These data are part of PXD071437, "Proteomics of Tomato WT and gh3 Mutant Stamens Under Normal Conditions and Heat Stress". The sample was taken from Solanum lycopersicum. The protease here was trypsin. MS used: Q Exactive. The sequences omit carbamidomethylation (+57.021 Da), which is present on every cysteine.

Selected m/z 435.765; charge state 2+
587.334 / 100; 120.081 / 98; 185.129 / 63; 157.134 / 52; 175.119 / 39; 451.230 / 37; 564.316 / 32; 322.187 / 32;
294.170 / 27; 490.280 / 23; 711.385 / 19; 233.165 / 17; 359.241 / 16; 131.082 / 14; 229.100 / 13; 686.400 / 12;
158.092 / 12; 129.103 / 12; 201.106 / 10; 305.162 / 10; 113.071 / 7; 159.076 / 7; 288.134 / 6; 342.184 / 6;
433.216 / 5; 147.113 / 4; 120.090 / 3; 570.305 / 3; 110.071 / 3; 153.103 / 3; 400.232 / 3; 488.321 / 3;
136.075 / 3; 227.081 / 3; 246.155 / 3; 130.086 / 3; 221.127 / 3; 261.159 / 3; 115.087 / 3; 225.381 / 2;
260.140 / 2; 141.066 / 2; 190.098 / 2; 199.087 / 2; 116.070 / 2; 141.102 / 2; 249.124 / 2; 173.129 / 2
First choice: ALVPMIAR (almost certain)
Chemical formula: C39H71N11O9S; Intensity explained: 52%; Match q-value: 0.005; Neutral mass: 869.515 Da; Cleavage: one end was not made by the enzyme
Assignments:
m/z 587.334: y(5)
m/z 185.129: b(2)
m/z 157.134: a(2)
m/z 175.119: y(1)
m/z 294.170: y(5)²⁺
m/z 490.280: y(4)
m/z 359.241: y(3)
m/z 229.100: internal-PM
m/z 686.400: y(6)
m/z 158.092: y(1)-NH3
m/z 201.106: internal-PM-CO
m/z 342.184: internal-PMI
m/z 570.305: y(5)-NH3
m/z 246.155: y(2)